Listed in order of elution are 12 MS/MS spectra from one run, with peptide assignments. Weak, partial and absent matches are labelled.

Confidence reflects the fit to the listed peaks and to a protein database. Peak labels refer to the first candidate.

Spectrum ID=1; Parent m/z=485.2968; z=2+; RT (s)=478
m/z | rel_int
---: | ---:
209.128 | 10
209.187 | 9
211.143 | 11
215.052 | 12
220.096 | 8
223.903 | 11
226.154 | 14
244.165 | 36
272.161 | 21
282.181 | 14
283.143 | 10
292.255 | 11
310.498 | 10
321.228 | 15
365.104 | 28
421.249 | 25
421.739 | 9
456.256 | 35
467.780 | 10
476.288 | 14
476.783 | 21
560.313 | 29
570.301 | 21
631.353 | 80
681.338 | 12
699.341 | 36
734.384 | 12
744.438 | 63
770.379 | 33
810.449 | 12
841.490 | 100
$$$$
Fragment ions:
- y7, 841.490
- y5, 631.353
- y6, 744.438
- internal-AK(+72.02)-CO, 244.165
- y4, 560.313
- y7++, 421.249
- parent-NH3++, 476.783
- internal-AK(+72.02), 272.161
- b3-H2O, 321.228
- internal-PLA, 282.181
- parent-H2O++, 476.288
- b2, 226.154
- internal-PL, 211.143
- b2-NH3, 209.128
ID: KPLAAK(+72.02)NR (0.85)
Chemical formula: C42H76N14O12; Intensity explained: 62%; Source protein: Ras suppressor protein 1 (RSU1, Q15404); Residues whose order the peaks leave open: A5-R8

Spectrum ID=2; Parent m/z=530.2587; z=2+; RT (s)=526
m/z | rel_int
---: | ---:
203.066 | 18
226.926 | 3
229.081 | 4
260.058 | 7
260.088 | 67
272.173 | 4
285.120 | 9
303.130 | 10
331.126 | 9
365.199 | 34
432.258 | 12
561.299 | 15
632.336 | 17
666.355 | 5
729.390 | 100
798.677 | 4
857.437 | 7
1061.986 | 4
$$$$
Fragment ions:
- y6, 729.390
- b3, 260.088
- y6++, 365.199
- b2, 203.066
- y5, 632.336
- y4, 561.299
- y3, 432.258
- a4, 303.130
- b4, 331.126
ID: SDGAPAEGK(+72.02)R (0.90)
Chemical formula: C42H70N14O18; Intensity explained: 86%; Source protein: THO complex subunit 5 (THOC5, Q13769); Residues whose order the peaks leave open: S1-D2, G8-R10

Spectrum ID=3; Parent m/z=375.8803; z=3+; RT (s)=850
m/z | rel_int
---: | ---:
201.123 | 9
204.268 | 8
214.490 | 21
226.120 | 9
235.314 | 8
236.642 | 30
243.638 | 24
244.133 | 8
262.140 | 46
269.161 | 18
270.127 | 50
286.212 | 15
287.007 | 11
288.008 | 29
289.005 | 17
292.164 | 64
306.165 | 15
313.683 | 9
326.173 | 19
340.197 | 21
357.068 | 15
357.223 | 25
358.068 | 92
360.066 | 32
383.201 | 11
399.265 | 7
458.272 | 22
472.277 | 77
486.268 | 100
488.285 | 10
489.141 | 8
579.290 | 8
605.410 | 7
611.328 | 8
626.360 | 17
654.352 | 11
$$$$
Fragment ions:
- b3, 486.268
- y4, 472.277
- b4++, 292.164
- y2, 262.140
- y4++, 236.642
- b2, 357.223
- b3++, 243.638
- a3, 458.272
- b2-NH3, 340.197
- internal-PLD, 326.173
- a5, 626.360
- internal-REP, 383.201
- b5, 654.352
- y2-H2O, 244.133
ID: K(+72.02)REPAPLDK (0.90)
Chemical formula: C49H84N14O16; Intensity explained: 54%; Source protein: Genetic suppressor element 1 (GSE1, Q14687); Residues whose order the peaks leave open: K1-R2, P6-L7, D8-K9

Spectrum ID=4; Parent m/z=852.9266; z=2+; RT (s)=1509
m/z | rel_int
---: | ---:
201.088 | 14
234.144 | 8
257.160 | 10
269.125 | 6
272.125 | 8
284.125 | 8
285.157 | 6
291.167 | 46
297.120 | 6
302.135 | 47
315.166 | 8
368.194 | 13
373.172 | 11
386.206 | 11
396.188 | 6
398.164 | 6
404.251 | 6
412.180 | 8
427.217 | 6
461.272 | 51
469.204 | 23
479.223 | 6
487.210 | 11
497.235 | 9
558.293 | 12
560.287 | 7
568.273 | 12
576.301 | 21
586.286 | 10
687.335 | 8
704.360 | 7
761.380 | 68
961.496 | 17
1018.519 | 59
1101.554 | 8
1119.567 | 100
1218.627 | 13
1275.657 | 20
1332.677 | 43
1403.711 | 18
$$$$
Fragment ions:
- y11, 1119.567
- y8, 761.380
- y10, 1018.519
- y5, 461.272
- b3, 302.135
- y3, 291.167
- y14, 1332.677
- b6-H2O, 469.204
- y6, 576.301
- y13, 1275.657
- y15, 1403.711
- y9, 961.496
- internal-AE, 201.088
- y12, 1218.627
- b7-H2O, 568.273
- y6-H2O, 558.293
- b4, 373.172
- internal-K(+72.02)GQ, 386.206
- b6, 487.210
- b7, 586.286
- b3-H2O, 284.125
- y2, 234.144
- b8, 687.335
- internal-GK(+72.02)G, 315.166
- internal-AEA, 272.125
- y11-H2O, 1101.554
- b5-H2O, 412.180
- y7, 704.360
- y11++, 560.287
- internal-AGGV, 285.157
- y4, 404.251
ID: TAEAGGVTGK(+72.02)GQDGIGSK (0.75)

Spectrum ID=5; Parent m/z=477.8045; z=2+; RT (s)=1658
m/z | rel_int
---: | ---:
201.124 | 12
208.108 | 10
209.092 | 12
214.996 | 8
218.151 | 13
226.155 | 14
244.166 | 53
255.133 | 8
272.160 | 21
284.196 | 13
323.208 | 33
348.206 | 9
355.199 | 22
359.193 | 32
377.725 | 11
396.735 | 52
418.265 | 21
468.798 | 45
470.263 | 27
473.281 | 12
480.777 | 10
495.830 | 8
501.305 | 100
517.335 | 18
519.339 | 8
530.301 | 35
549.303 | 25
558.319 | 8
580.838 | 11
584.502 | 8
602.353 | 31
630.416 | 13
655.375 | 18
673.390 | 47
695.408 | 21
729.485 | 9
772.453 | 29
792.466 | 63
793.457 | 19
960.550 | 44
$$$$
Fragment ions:
- parent-H2O++, 468.798
- y3, 418.265
- y4, 517.335
- y5, 630.416
- y2, 218.151
- y2-NH3, 201.124
- b2-NH3, 209.092
- b2-H2O, 208.108
- y6, 729.485
ID: QPVIVK(+72.02)AK (0.75)

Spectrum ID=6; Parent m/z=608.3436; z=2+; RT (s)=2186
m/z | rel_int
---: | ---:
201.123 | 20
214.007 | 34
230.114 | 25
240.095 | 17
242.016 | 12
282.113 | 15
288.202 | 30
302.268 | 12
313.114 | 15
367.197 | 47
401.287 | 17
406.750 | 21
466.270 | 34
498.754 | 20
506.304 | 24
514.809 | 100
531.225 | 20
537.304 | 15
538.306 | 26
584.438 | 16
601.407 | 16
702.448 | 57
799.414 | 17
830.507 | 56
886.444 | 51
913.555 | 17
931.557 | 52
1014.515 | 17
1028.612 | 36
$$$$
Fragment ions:
- y8++, 514.809
- y5, 702.448
- y6, 830.507
- y7, 931.557
- y8, 1028.612
- y2, 288.202
- internal-TQ, 230.114
- y6-H2O++, 406.750
- y7-H2O, 913.555
- y3, 401.287
- y4, 601.407
ID: GEPTQTK(+72.02)ILR at M+1 (0.90)
Chemical formula: C52H91N15O18; Intensity explained: 51%; Source protein: LIM domain and actin-binding protein 1 (LIMA1, Q9UHB6); Residues whose order the peaks leave open: G1-E2, L9-R10

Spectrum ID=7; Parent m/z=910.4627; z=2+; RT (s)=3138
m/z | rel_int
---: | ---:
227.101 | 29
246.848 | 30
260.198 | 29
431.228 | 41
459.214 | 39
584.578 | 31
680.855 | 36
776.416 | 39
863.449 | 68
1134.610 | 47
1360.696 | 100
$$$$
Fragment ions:
- y13, 1360.696
- y8, 863.449
- y11, 1134.610
- a6, 431.228
- b6, 459.214
- y7, 776.416
- y13++, 680.855
- internal-PE, 227.101
- y2, 260.198
ID: GGVTGSPEASISGSK(+72.02)GDLK at M+1 (0.40)

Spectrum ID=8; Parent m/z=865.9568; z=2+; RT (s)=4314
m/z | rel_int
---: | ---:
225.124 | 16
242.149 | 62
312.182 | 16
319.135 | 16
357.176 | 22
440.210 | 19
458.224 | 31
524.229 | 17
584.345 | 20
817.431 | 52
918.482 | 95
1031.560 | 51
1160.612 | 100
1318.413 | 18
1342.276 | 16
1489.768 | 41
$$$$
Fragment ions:
- y9, 1160.612
- y7, 918.482
- b2, 242.149
- y6, 817.431
- y8, 1031.560
- y12, 1489.768
- b4, 458.224
- b3, 357.176
- b4-H2O, 440.210
- b2-NH3, 225.124
- y2, 312.182
ID: IQDTIEITGTFK(+72.02)HR (0.75)

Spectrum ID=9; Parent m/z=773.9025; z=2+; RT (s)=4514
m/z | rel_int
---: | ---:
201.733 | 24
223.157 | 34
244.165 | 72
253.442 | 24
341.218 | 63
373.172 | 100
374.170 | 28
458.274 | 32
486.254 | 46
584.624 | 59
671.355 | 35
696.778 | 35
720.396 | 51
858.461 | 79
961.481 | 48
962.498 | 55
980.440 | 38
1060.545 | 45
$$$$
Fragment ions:
- b3, 373.172
- y2, 244.165
- y9, 961.481
- b4, 486.254
- y10, 1060.545
ID: DGK(+72.02)LVSESSDVLPK at M+1 (0.40)

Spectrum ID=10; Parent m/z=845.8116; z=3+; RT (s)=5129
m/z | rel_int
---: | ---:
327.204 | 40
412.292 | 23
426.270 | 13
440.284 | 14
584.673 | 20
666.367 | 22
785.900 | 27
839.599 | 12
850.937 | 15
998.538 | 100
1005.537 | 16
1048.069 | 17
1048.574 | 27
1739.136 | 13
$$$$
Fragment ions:
- y17++, 998.538
- b3, 327.204
- y14++, 785.900
- y18++ iso1, 1048.574
- a4, 412.292
- y18++, 1048.069
- b4, 440.284
- internal-PK(+72.02)K, 426.270
ID: LVNIVPK(+72.02)KPPLLDRPGEGSYNR at M+1 (0.20); alternatively LVNIVPKK(+72.02)PPLLDRPGEGSYNR at M+1 (0.15)
Too few site-determining ions to place the modification firmly.

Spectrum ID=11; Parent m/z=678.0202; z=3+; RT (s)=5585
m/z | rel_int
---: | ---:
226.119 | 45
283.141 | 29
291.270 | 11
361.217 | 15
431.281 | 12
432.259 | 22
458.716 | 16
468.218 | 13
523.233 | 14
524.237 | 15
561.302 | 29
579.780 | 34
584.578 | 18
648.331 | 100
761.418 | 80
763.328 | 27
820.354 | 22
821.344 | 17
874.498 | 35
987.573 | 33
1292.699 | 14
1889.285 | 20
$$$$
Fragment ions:
- y6, 648.331
- y7, 761.418
- internal-PQ, 226.119
- y8, 874.498
- b10++, 579.780
- y9, 987.573
- internal-GPQ, 283.141
- y5, 561.302
- b6, 763.328
- b7, 820.354
- y4, 432.259
- y3, 361.217
- b9++, 523.233
ID: K(+72.02)TM(+15.99)QGEGPQLLLSEAVSR (0.80)

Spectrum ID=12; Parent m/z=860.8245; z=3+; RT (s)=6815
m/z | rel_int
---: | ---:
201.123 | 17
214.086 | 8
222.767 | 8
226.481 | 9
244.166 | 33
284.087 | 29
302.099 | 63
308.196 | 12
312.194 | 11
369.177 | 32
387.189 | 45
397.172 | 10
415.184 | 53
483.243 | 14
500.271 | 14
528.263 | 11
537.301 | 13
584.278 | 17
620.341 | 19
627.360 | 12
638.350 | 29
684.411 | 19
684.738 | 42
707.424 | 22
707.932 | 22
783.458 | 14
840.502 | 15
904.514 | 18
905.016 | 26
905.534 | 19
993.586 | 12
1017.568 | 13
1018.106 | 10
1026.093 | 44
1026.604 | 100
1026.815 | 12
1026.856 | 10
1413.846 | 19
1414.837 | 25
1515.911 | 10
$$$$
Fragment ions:
- y19++ iso1, 1026.604
- b3, 302.099
- b4, 415.184
- a4, 387.189
- y19++, 1026.093
- y2, 244.166
- b3-H2O, 284.087
- y12++ iso1, 707.932
- y12++, 707.424
- y12, 1413.846
- a5, 500.271
- internal-PPLTGA, 537.301
- y19-NH3++, 1017.568
- internal-IPP, 308.196
- y8, 993.586
- b5, 528.263
- internal-PLT, 312.194
- b4-H2O, 397.172
ID: EGDIIPPLTGATPPLIGHLK(+72.02)LEPK at M+2 (0.40)

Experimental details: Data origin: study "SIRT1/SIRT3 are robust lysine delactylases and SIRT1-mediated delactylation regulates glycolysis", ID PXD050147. Species sampled: Homo sapiens. The study asks whether the sirtuins SIRT1 and SIRT3 remove lysine lactylation (Kla) and which proteins they target. Proteins from wild-type, SIRT1 knockout and SIRT3 knockout HepG2 cells were digested, and lactylated or acetylated peptides were enriched with pan-specific antibodies and quantified. Enzymatic digestion was performed using trypsin. MS2 spectra: HCD, acquired on Q Exactive HF.